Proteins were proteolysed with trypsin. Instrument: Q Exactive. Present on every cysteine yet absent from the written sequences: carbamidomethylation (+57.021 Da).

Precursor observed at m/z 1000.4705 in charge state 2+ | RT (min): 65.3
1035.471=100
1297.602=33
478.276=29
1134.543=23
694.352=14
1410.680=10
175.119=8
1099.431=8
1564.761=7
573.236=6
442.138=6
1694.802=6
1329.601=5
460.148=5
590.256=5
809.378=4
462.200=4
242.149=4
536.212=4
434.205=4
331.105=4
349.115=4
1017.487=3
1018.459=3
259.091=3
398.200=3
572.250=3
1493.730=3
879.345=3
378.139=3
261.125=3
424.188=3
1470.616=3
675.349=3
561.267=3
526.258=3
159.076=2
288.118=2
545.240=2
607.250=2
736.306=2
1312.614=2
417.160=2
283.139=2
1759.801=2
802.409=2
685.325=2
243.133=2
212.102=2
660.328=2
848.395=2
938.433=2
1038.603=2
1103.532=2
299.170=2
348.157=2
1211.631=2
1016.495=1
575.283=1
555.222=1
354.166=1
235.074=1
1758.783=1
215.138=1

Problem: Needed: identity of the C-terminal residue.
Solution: Arginine, R.

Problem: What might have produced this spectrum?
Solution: LQGGSM[Oxidation]IYVPEDTDGFVR, firm, 99%

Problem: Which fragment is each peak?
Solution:
- 175.119: y1
- 478.276: y4
- 694.352: y6
- 809.378: y7
- 1035.471: y9
- 1134.543: y10
- 1297.602: y11
- 1410.680: y12
- 1758.783: y16
- 242.149: b2
- 299.170: b3
- 590.256: b6
- 1493.730: y13-64
- 1694.802: y16-64
- 526.258: b6-64
- 572.250: b6-18
- 573.236: b6-17
- 685.325: b7-18
- 802.409: b8-64
- 848.395: b8-18
- 235.074: internal SM[Oxidation]
- 261.125: internal M[Oxidation]I
- 348.157: internal SM[Oxidation]I
- 349.115: internal GGSM[Oxidation]
- 424.188: internal M[Oxidation]IY
- 1759.801: y16 iso1
Apparently also in the isolation window: SAEEIEELGYDDIGGCDK [z=2] - b2 159.076, b3 288.118, b4 417.160, y5 536.212, y8 879.345, y10 1099.431